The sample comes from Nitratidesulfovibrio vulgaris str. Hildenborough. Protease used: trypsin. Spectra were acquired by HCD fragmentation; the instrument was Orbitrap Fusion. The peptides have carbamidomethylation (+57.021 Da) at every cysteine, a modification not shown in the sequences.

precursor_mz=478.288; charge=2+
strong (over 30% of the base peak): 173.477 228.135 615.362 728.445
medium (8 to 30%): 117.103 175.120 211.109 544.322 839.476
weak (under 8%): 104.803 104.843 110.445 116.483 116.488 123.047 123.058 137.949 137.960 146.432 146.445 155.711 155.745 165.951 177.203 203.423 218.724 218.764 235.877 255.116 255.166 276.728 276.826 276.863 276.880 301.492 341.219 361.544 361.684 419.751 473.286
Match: VQIAAQAVR (near certain, 99%)
Mods: none
Bond coverage: 5 of 8
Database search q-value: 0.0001
Protein match: Purine nucleoside phosphorylase (deoD, Q729W7)
Taxon: Nitratidesulfovibrio vulgaris
Annotation: [(175.120, "y1+"), (211.109, "b2-NH3+"), (228.135, "b2+"), (341.219, "b3+"), (473.286, "y4+"), (544.322, "y5+"), (615.362, "y6+"), (728.445, "y7+"), (839.476, "y8-NH3+")]